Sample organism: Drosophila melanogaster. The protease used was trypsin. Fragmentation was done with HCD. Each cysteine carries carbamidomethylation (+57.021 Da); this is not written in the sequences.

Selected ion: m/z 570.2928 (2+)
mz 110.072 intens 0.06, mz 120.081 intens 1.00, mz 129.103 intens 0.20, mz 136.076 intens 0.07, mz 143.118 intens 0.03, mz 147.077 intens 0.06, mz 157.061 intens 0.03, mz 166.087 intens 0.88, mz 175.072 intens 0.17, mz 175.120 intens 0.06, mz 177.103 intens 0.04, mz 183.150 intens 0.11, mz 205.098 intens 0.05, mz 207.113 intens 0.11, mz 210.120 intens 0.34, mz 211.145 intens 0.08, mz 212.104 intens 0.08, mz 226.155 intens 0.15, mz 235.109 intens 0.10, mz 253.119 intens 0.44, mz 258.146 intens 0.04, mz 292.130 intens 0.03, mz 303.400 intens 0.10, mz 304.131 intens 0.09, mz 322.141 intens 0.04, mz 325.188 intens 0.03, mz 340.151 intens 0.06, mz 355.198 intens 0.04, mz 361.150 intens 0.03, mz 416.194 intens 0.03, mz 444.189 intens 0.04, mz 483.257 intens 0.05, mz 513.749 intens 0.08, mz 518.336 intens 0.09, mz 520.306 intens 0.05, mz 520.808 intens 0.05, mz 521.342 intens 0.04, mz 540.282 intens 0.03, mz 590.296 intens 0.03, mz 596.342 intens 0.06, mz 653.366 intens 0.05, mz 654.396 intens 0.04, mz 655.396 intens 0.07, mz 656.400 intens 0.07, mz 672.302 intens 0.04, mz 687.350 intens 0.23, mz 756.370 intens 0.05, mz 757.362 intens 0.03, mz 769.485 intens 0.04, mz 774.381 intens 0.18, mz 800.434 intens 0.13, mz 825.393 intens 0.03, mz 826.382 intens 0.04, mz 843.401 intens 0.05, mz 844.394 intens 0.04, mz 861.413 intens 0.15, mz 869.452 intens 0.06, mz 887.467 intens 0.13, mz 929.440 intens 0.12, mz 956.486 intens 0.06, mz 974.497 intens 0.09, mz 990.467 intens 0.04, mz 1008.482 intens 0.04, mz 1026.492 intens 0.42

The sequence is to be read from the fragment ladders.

The precursor m/z of 570.2928 at charge 2+ translates to a neutral mass of 1138.571 Da.

The y series goes from the C-terminus, and its starting value is water plus a proton (19.018):
y1 166.087: +147.069 = F
y2 253.119: +87.032 = S
y3 340.151: +87.032 = S
y 672.302: +332.151 = an unresolved gap
y 929.440: +257.138 = maybe E + K, or R + T; order not shown
y 1026.492: +97.052 = P
MH+ exceeds the last y ion by 113.09, corresponding to L/I

b ladder, starting at 1.007 for a proton, read from the N-terminus:
b2 211.145: +210.138 = maybe L/I + P; order not shown
b 596.342: +385.197 = an unresolved gap
b 653.366: +57.024 = G
b 800.434: +147.068 = F
b 887.467: +87.033 = S
b 974.497: +87.030 = S
From the last b ion to the whole peptide (MH+ - H2O): 147.07 = F

Across the two ladders, b 596.342 to the complement of y 672.302: 128.06 = Q

So far the sequence reads LP[257.138]QGFSSF, with masses in place of the unread parts. L stands for leucine or isoleucine, which have the same mass.

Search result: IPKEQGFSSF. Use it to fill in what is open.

257.138 = KE (calculated 257.138)
Calculated mass 1138.566 Da; observed 1138.571 Da.

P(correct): 99%
Fragment matches:
* 166.09 = y1+
* 253.12 = y2+
* 340.15 = y3+
* 672.30 = y6+
* 929.44 = y8+
* 1026.49 = y9+
* 513.75 = y9++
* 211.15 = b2+
* 596.34 = b5+
* 653.37 = b6+
* 800.43 = b7+
* 887.47 = b8+
* 974.50 = b9+
* 235.11 = y2-H2O+
* 322.14 = y3-H2O+
* 1008.48 = y9-H2O+
* 869.45 = b8-H2O+
* 956.49 = b9-H2O+
* 183.15 = a2+
* 147.08 = internal SS-CO
* 157.06 = internal SS-H2O
* 175.07 = internal SS
* 177.10 = internal GF-CO
* 205.10 = internal GF
* 226.16 = internal PK
* 258.15 = internal KE
* 292.13 = internal GFS
* 355.20 = internal PKE
* 483.26 = internal PKEQ
* 540.28 = internal PKEQG
* 687.35 = internal PKEQGF
* 120.08 = imm. F